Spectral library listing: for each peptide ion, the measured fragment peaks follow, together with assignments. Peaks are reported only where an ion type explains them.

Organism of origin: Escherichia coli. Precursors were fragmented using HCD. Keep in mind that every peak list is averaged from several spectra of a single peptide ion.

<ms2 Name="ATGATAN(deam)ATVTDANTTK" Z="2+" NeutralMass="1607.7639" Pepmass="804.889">
<mass>101.071 129.066 129.102 130.087 141.066 145.098 147.113 155.082 158.093 159.077 173.092 186.088 212.103 217.083 226.119 230.150 244.130 248.161 258.109 269.125 273.156 283.141 287.136 301.151 331.163 331.199 349.208 374.204 384.188 402.202 417.198 445.242 455.227 463.252 534.289 570.253 632.290 649.315 733.342 750.362 751.354 849.433 950.479 1021.517 1118.541 1119.528 1136.543 1207.581 1308.635</mass>
<ab>4.2 4.6 12.9 5.8 4.3 30.3 17.0 29.5 4.8 15.4 39.3 8.9 100.0 5.6 10.1 3.8 7.3 16.1 5.3 6.7 18.2 14.9 7.8 19.8 8.0 3.6 20.3 3.5 19.7 8.9 3.6 4.3 8.5 18.9 25.6 6.4 3.5 14.5 6.3 29.4 18.0 14.6 17.9 12.2 5.3 5.4 21.3 12.8 7.7</ab>
<annotation>"GA-CO internal" "GA internal" "y_1-H2O" "y_1-NH3" "TG-H2O internal" "a_2" "y_1" "b_2-H2O" "AN-CO internal" "TG internal" "b_2" "AN internal" "b_3-H2O" "TD internal" "ATA-H2O internal" "y_2-H2O" "ATA internal" "y_2" "AN(deam)A internal" "ANT-H2O internal" "a_4" "b_4-H2O" "ANT internal" "b_4" "TGAT internal" "y_3-H2O" "y_3" "a_5" "b_5-H2O" "b_5" "TVTD internal" "y_4-H2O" "b_6-H2O" "y_4" "y_5" "b_7-H2O" "y_6-NH3" "y_6" "y_7-NH3" "y_7" "y_7 13C" "y_8" "y_9" "y_10" "y_11-H2O" "y_11-H2O 13C" "y_11" "y_12" "y_13"</annotation>
</ms2>
Confidence: 0.99

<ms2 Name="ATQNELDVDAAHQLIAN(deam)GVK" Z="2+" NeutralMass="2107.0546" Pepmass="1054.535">
<mass>101.071 102.055 110.071 129.102 130.086 145.098 147.113 155.082 173.092 246.182 283.140 301.152 303.203 337.163 344.158 354.142 372.152 379.209 395.168 398.168 408.199 415.194 418.230 450.250 473.202 489.267 492.296 527.214 544.235 602.352 715.438 826.476 843.498 980.558 1051.596 1122.637 1237.660 1336.733 1451.753</mass>
<ab>79.6 16.2 61.7 54.5 38.6 19.4 82.7 47.9 23.3 25.2 55.0 19.4 80.8 22.6 21.3 20.2 31.6 28.4 15.8 28.9 20.6 29.7 100.0 17.9 17.6 85.2 21.0 17.1 45.3 32.0 29.2 16.6 25.0 29.7 13.5 16.9 23.0 15.2 22.7</ab>
<annotation>"immonium Q" "immonium E" "immonium H" "y_1-H2O" "y_1-NH3" "a_2" "y_1" "b_2-H2O" "b_2" "y_2" "b_3-H2O" "b_3" "y_3" "AHQ internal" "TQN internal" "QNE-H2O internal" "QNE internal" "HQL internal" "DAAH internal" "b_4-NH3" "AAHQ internal" "b_4" "y_4" "AHQL internal" "TQNE internal" "y_5" "HQLI internal" "b_5-NH3" "b_5" "y_6" "y_7" "y_8-NH3" "y_8" "y_9" "y_10" "y_11" "y_12" "y_13" "y_14"</annotation>
</ms2>
Confidence: 0.99

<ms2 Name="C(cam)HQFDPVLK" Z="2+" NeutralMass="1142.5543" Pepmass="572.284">
<mass>84.045 84.081 86.097 101.071 110.072 120.081 129.102 130.086 133.043 147.113 242.186 260.197 270.101 298.096 310.212 409.129 426.155 456.317 528.218 670.240 671.225 688.250 718.414 785.303 828.460 846.471 884.371</mass>
<ab>11.6 45.4 100.0 13.9 68.6 18.8 65.7 44.7 9.7 69.9 10.4 73.1 16.1 99.0 13.5 7.4 31.8 67.0 10.1 8.8 13.4 44.9 7.7 10.2 9.6 12.8 14.0</ab>
<annotation>"immonium Q-NH3" "immonium K-NH3" "immonium L/I" "immonium Q" "immonium H" "immonium F" "y_1-H2O" "y_1-NH3" "a_1" "y_1" "y_2-H2O" "y_2" "a_2" "b_2" "PVL internal" "b_3-NH3" "b_3" "y_4" "HQFD internal" "b_5-H2O" "b_5-NH3" "b_5" "y_6" "b_6" "y_7-H2O" "y_7" "b_7"</annotation>
</ms2>
Confidence: 0.99

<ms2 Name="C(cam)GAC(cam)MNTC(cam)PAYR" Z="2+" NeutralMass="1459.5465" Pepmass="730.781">
<mass>133.043 169.097 175.119 190.065 218.060 232.075 261.102 264.084 271.086 289.096 292.078 338.182 406.121 409.219 421.133 449.128 489.246 506.272 666.303 767.351 864.369 881.394 995.409 1012.434 1155.440 1172.465 1243.501 1300.525</mass>
<ab>33.3 3.2 34.1 11.4 61.0 8.2 7.0 5.1 3.2 100.0 5.1 10.7 4.9 5.3 9.5 16.8 12.2 67.2 34.6 38.7 13.2 72.3 8.3 61.1 7.8 56.2 20.4 10.6</ab>
<annotation>"a_1" "PA internal" "y_1" "a_2" "b_2" "AC(cam) internal" "a_3" "C(cam)M-CO internal" "b_3-H2O" "b_3" "C(cam)M internal" "y_2" "C(cam)MN internal" "y_3" "a_4" "b_4" "y_4-NH3" "y_4" "y_5" "y_6" "y_7-NH3" "y_7" "y_8-NH3" "y_8" "y_9-NH3" "y_9" "y_10" "y_11"</annotation>
</ms2>
Confidence: 0.99

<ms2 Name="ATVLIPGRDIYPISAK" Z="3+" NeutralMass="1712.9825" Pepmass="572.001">
<mass>129.102 130.086 136.076 145.097 147.112 155.082 173.092 200.140 218.149 254.149 272.164 280.163 298.174 305.181 314.208 385.239 515.308 599.828 600.320 608.838 665.376 721.919 771.447 791.458 1199.632 1216.675</mass>
<ab>100.0 21.8 11.7 21.3 31.7 13.8 19.4 9.1 19.9 45.6 14.2 4.6 6.8 36.0 4.6 8.4 29.9 7.1 8.5 87.3 36.5 28.1 16.0 6.0 5.9 34.1</ab>
<annotation>"y_1-H2O" "y_1-NH3" "immonium Y" "a_2" "y_1" "b_2-H2O" "b_2" "y_2-H2O" "y_2" "b_3-H2O" "b_3" "PIS-H2O internal" "PIS internal" "y_3" "TVL internal" "b_4" "y_5" "y_11-H2O 2+" "b_11 2+" "y_11 2+" "y_12 2+" "y_13 2+" "y_14 2+" "y_7" "b_11" "y_11"</annotation>
</ms2>
Confidence: 0.99